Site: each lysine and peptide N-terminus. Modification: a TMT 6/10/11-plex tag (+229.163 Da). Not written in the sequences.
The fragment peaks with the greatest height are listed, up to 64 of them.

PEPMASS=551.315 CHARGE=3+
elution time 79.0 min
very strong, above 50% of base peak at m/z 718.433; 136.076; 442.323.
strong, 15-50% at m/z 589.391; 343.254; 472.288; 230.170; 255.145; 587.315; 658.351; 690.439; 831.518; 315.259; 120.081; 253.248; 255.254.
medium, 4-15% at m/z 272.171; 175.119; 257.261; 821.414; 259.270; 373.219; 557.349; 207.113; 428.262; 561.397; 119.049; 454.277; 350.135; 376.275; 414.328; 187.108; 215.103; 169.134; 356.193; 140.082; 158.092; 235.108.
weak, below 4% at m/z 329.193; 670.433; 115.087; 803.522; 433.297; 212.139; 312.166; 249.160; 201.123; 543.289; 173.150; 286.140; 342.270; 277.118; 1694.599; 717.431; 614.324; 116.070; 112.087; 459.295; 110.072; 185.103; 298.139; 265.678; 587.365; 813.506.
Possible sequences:
#1 IVFELYADVTPR 99%
Chemical formula: C75[13C]4H123N16[15N]O21 | Share of listed intensity explained: 83% | Backbone bonds with an ion: 11 of 11 | Neutral mass: 1650.923 Da
What each peak is:
- immonium R-NH3, 112.087
- immonium F, 120.081
- immonium Y, 136.076
- y1-NH3, 158.092
- y1, 175.119
- internal-DV-CO, 187.108
- internal-VT, 201.123
- internal-YA-CO, 207.113
- internal-DV, 215.103
- tag ion, 230.170
- internal-YA, 235.108
- y2-NH3, 255.145
- y2, 272.171
- internal-FE, 277.118
- internal-ADV, 286.140
- a1, 315.259
- b1, 343.254
- internal-YAD, 350.135
- y3-NH3, 356.193
- y3, 373.219
- a2, 414.328
- b2, 442.323
- y4-H2O, 454.277
- y4, 472.288
- a3, 561.397
- y5, 587.315
- b3, 589.391
- y6, 658.351
- a4, 690.439
- b4, 718.433
- a5, 803.522
- b5-H2O, 813.506
- y7, 821.414
- b5, 831.518

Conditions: Source organism: Lathyrus oleraceus subsp. oleraceus. Recorded for this sample: material: seed protein isolate. Digest: trypsin. The spectra were recorded on Q Exactive.